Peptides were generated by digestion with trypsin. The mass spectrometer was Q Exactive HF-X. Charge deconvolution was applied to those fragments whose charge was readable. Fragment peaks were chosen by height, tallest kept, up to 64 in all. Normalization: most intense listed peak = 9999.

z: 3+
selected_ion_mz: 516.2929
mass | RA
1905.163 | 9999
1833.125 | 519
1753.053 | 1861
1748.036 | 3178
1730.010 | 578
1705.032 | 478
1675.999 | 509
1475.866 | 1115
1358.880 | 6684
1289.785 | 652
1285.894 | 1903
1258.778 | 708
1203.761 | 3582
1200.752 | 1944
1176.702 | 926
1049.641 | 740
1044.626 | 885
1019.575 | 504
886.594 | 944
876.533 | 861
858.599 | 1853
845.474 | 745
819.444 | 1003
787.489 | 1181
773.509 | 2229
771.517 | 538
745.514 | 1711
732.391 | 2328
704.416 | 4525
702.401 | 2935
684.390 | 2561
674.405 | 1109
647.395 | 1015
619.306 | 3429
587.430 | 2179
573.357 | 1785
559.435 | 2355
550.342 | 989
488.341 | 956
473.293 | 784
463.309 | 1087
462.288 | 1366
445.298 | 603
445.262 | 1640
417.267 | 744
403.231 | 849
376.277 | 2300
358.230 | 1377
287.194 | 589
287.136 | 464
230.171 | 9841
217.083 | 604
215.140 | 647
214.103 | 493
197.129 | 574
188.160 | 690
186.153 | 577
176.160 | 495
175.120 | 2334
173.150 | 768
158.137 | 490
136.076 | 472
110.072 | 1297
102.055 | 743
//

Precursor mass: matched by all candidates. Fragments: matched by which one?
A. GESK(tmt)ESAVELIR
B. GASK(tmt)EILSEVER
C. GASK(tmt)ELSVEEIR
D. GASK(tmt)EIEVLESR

Candidate B: GASK(tmt)EILSEVER.

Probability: 0.99
Fragment annotation:
- tag ion, 230.171
- y5, 619.306
- b5, 702.401
- b5-18, 684.390
- y1, 175.120
- y6, 732.391
- b4, 573.357
- a5, 674.405
- y3, 403.231
- y7, 845.474
- imm E, 102.055
- y2-17, 287.136